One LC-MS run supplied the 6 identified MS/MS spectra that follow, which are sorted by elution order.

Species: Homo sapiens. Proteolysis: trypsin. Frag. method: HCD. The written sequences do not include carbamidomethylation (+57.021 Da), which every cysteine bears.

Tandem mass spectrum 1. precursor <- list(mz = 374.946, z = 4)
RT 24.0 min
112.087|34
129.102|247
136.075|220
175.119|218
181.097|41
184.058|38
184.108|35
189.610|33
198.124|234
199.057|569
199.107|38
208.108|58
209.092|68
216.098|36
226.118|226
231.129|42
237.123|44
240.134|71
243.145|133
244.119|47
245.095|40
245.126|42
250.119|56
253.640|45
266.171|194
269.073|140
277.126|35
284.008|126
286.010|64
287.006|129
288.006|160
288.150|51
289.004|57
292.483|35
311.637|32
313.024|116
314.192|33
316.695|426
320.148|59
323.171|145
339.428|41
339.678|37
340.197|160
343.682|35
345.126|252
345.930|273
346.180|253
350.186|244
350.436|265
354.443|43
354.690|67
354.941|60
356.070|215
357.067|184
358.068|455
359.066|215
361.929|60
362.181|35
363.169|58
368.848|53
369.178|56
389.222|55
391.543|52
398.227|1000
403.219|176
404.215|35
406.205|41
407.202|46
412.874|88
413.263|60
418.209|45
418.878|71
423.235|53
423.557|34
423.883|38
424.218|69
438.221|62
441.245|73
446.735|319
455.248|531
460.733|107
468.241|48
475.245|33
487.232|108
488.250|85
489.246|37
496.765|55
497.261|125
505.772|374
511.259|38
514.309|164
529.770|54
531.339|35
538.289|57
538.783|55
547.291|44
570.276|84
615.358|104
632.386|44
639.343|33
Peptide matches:
1. KNPM[Oxidation]TNYTTVRR (confident, 99%)
Molecular formula: C62H105N21O20S
Theoretical neutral mass: 1495.7565 Da
Intensity explained: 42%
Organism: Homo sapiens
Neutral mass: 1495.755 Da
Order taken from the database: K1-N2, T9-R11
Peak assignments: y1 (175.119); y4 (531.339); y4++ (266.171); y5 (632.386); y5++ (316.695); y6++ (398.227); y7++ (455.248); y8++ (505.772); y10+++ (418.878); b2 (243.145); b3 (340.197); b4 (487.232); b4++ (244.119); y2-NH3 (314.192); y3-NH3 (413.263); y4-NH3 (514.309); y5-NH3 (615.358); y6-H2O++ (389.222); y7-NH3++ (446.735); y8-H2O++ (496.765); y8-NH3++ (497.261); b2-NH3 (226.118); b3-NH3 (323.171); b4-CH4SO (423.235); TN internal (216.098); PM[Oxidation] internal (245.095); R-NH3 immonium (112.087); Y immonium (136.075)

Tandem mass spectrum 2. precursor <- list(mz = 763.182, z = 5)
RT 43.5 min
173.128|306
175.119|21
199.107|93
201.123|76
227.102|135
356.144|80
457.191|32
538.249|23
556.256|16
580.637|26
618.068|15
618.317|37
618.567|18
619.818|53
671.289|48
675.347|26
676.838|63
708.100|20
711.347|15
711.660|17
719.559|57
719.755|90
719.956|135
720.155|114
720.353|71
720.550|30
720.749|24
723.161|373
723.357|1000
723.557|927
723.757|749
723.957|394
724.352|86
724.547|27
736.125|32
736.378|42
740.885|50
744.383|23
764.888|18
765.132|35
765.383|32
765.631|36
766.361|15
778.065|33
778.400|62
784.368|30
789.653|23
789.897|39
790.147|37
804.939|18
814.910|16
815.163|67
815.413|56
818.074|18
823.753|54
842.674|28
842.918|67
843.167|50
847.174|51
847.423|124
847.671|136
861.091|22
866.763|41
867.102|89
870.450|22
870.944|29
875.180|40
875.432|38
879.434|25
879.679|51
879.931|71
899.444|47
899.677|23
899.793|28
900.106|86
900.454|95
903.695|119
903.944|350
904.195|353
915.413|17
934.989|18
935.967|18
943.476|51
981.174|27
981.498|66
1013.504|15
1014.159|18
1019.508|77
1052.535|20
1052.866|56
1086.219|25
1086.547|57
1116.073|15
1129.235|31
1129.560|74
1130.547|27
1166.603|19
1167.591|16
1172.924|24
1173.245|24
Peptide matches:
1. SLPEETVDLMVEHTSFKEMKKNPMTNYTTVRR (fairly confident, 90%)
Molecular formula: C164H267N45O53S3
Theoretical neutral mass: 3810.8743 Da
Intensity explained: 53%
Organism: Homo sapiens
Neutral mass: 3810.874 Da
Order taken from the database: S1-L2, P3-E4, S15-K17, P23-R31
Peak assignments: y1 (175.119); y10++ (619.818); y11++ (676.838); y12++ (740.885); y13++ (804.939); y14++ (870.450); y14+++ (580.637); y15++ (934.989); y18++ (1116.073); y18+++ (744.383); y19++ (1166.603); y19+++ (778.065); y20+++ (823.753); y21+++ (866.763); y22+++ (899.793); y23+++ (943.476); y24+++ (981.174); y25+++ (1019.508); y26+++ (1052.535); y27+++ (1086.219); y28+++ (1129.235); y30^5 (723.161); b2 (201.123); b5 (556.256); b5-H2O (538.249); a2 (173.128); y30^5 isotope (723.357); y30^5 2nd isotope (723.557); y30^5 3rd isotope (723.757); y19+++ isotope (778.400); y21+++ isotope (867.102); y14++ isotope (870.944); y26+++ isotope (1052.866); y27+++ isotope (1086.547); y28+++ isotope (1129.560)

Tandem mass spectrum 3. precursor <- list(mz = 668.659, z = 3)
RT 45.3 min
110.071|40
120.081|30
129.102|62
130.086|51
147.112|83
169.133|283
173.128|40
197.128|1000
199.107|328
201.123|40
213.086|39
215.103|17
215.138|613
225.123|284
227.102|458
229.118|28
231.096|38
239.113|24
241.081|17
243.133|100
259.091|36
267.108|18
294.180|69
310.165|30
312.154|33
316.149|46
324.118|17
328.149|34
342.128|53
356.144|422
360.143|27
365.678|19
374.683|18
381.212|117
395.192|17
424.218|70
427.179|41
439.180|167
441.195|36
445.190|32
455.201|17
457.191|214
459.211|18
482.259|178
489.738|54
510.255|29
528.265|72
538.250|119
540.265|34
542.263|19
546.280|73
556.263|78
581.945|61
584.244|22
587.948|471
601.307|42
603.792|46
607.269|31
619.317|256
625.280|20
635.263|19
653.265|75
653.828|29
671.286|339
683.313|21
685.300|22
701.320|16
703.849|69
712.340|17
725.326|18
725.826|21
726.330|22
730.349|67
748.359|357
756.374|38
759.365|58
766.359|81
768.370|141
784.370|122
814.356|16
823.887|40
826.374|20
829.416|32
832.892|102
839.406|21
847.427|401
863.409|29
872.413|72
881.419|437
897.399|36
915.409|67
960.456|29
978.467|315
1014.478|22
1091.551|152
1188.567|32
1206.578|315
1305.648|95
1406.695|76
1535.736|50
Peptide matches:
1. [Acetyl]-SLPEETVDLMVEHTSFK (confident, 99%)
Molecular formula: C88H138N20O31S
Theoretical neutral mass: 2002.9558 Da
Intensity explained: 73%
Organism: Homo sapiens
Neutral mass: 2002.955 Da
Order taken from the database: S1-L2
Peak assignments: y1 (147.112); y2 (294.180); y3 (381.212); y4 (482.259); y5 (619.317); y5++ (310.165); y6 (748.359); y6++ (374.683); y7 (847.427); y7++ (424.218); y8 (978.467); y8++ (489.738); y9 (1091.551); y9++ (546.280); y10 (1206.578); y10++ (603.792); y11 (1305.648); y12 (1406.695); y12++ (703.849); y13 (1535.736); y13++ (768.370); y14++ (832.892); y15++ (881.419); y15+++ (587.948); b2 (243.133); y1-H2O (129.102); y1-NH3 (130.086); y5-H2O (601.307); y6-H2O (730.349); y6-H2O++ (365.678); y7-H2O (829.416); y8-H2O (960.456); y10-H2O (1188.567); y13-H2O++ (759.365); y14-H2O++ (823.887); y15-H2O++ (872.413); b2-H2O (225.123); a2 (215.138); TV-CO internal (173.128); PE-CO internal (199.107); TV internal (201.123); ET-H2O internal (213.086); VD internal (215.103); PE internal (227.102); DL internal (229.118); ET internal (231.096); HT internal (239.113); EE-H2O internal (241.081); EE internal (259.091); EH internal (267.108); TVD internal (316.149); PEE internal (356.144); ETVD internal (445.190); PEET internal (457.191); PEETV internal (556.263); PEETVD internal (671.286); H immonium (110.071); F immonium (120.081)

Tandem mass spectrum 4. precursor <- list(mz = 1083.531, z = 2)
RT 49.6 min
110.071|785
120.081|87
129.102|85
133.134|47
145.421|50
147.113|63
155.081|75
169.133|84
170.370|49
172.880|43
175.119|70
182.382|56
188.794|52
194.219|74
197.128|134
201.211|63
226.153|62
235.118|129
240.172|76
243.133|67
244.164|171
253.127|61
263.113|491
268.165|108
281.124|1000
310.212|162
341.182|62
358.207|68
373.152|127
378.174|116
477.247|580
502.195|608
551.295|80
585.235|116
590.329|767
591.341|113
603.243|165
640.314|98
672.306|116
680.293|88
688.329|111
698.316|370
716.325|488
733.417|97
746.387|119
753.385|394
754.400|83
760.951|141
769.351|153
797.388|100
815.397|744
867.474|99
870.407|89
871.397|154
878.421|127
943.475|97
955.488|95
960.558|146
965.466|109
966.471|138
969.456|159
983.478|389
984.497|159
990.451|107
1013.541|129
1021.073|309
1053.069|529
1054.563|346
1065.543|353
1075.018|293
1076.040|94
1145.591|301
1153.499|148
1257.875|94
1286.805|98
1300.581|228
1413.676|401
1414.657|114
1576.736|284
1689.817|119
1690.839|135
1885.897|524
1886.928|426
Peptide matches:
1. [Acetyl]-THPVLYLFYEDMKENPK (confident, 99%)
Molecular formula: C101H148N22O29S
Theoretical neutral mass: 2165.0503 Da
Intensity explained: 41%
Neutral mass: 2165.047 Da
Order taken from the database: T1-H2, E10-D11, M12-E14
Peak assignments: y1 (147.113); y2 (244.164); y3 (358.207); y6 (746.387); y8 (990.451); y9 (1153.499); y10 (1300.581); y11 (1413.676); y12 (1576.736); y13 (1689.817); y15++ (943.475); b2 (281.124); b3 (378.174); b4 (477.247); b5 (590.329); b6 (753.385); b8 (1013.541); y1-H2O (129.102); y2-H2O (226.153); y3-NH3 (341.182); b2-H2O (263.113); a2 (253.127); prec-NH3++ (1075.018); PVL internal (310.212); H immonium (110.071); F immonium (120.081)

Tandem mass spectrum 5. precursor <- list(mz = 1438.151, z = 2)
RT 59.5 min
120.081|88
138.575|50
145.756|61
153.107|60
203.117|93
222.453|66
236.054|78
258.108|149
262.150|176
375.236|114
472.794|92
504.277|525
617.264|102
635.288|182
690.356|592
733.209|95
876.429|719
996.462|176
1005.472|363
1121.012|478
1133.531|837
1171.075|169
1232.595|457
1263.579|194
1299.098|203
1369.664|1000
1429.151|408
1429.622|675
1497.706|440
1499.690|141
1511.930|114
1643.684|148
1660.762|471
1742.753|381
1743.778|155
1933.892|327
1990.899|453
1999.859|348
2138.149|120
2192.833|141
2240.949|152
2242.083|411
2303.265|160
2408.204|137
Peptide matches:
1. FMAGEVSYGSWYQHVQEWWELSR (confident, 99%)
Molecular formula: C134H179N33O37S
Theoretical neutral mass: 2874.2860 Da
Intensity explained: 80%
Neutral mass: 2874.287 Da
Order taken from the database: F1-M2, G4-V6, S7-Y8, S10-W11, S22-R23
Peak assignments: y2 (262.150); y3 (375.236); y4 (504.277); y5 (690.356); y6 (876.429); y7 (1005.472); y8 (1133.531); y9 (1232.595); y10 (1369.664); y11 (1497.706); y12 (1660.762); y14 (1933.892); y15 (1990.899); y17++ (1121.012); y20++ (1263.579); y21++ (1299.098); b6 (635.288); b14 (1643.684); b15 (1742.753); b17 (1999.859); b6-H2O (617.264); prec-H2O++ (1429.151); prec-NH3++ (1429.622); QE internal (258.108); F immonium (120.081)

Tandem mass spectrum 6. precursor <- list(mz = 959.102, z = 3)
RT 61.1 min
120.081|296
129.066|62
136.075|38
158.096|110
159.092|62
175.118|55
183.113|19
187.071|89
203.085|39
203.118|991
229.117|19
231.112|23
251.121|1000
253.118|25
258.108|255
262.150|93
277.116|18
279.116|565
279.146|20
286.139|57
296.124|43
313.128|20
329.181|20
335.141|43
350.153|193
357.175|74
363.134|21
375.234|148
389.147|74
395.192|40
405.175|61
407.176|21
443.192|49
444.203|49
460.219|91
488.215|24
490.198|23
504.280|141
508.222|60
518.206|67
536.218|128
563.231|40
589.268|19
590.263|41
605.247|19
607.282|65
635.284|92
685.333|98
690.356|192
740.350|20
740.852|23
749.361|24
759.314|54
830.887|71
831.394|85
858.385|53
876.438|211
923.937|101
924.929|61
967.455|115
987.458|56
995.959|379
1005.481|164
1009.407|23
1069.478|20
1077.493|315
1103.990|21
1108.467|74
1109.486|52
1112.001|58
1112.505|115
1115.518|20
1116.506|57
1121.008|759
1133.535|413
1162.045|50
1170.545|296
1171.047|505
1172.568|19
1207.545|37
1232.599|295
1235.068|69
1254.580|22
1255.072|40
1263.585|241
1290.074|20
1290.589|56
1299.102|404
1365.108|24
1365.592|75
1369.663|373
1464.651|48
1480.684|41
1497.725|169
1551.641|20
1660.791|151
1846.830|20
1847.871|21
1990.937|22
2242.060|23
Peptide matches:
1. FMAGEVSYGSWYQHVQEWWELSR (confident, 99%)
Molecular formula: C134H179N33O37S
Theoretical neutral mass: 2874.2860 Da
Intensity explained: 79%
Neutral mass: 2874.284 Da
Order taken from the database: F1-M2
Peak assignments: y1 (175.118); y2 (262.150); y3 (375.234); y4 (504.280); y5 (690.356); y6 (876.438); y7 (1005.481); y8 (1133.535); y9 (1232.599); y10 (1369.663); y10++ (685.333); y11 (1497.725); y11++ (749.361); y12 (1660.791); y12++ (830.887); y13++ (923.937); y14++ (967.455); y15 (1990.937); y15++ (995.959); y16++ (1077.493); y17++ (1121.008); y18++ (1170.545); y19++ (1235.068); y20++ (1263.585); y21++ (1299.102); b2 (279.116); b3 (350.153); b4 (407.176); b5 (536.218); b6 (635.284); y7-H2O (987.458); y8-H2O (1115.518); y8-NH3 (1116.506); y11-NH3 (1480.684); y11-H2O++ (740.350); y11-NH3++ (740.852); y17-H2O++ (1112.001); y17-NH3++ (1112.505); y18-NH3++ (1162.045); y20-H2O++ (1254.580); y20-NH3++ (1255.072); y21-H2O++ (1290.074); y21-NH3++ (1290.589); b5-H2O (518.206); a2 (251.121); a5 (508.222); AG internal (129.066); GE internal (187.071); MA internal (203.085); EV internal (229.117); QE internal (258.108); GEV internal (286.139); VQE internal (357.175); MAGE internal (389.147); F immonium (120.081); Y immonium (136.075); W immonium (159.092); y12++ isotope (831.394); y18++ isotope (1171.047)